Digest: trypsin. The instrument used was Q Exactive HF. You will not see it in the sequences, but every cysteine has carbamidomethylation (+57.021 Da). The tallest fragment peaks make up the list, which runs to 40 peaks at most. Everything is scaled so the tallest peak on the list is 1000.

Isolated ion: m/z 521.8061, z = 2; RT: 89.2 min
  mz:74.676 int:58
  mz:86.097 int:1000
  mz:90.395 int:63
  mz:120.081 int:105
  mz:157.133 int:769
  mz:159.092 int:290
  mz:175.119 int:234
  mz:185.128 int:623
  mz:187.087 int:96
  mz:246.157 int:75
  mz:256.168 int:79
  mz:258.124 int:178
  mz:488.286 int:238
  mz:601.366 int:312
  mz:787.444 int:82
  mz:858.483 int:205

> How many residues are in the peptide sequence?
Length: 9 residues.

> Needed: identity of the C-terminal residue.
R, that is, arginine.

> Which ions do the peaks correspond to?
86.097: immonium L/I
157.133: a2
159.092: immonium W
175.119: y1
185.128: b2
256.168: b3
258.124: int(AW)
488.286: y4
601.366: y5
787.444: y6
858.483: y7

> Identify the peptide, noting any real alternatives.
ALAWLALER (secure)

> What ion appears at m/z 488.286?
m/z 488.286, ion y4, the last 4 residues (ALER), charge 1+.

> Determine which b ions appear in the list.
b2 and b3.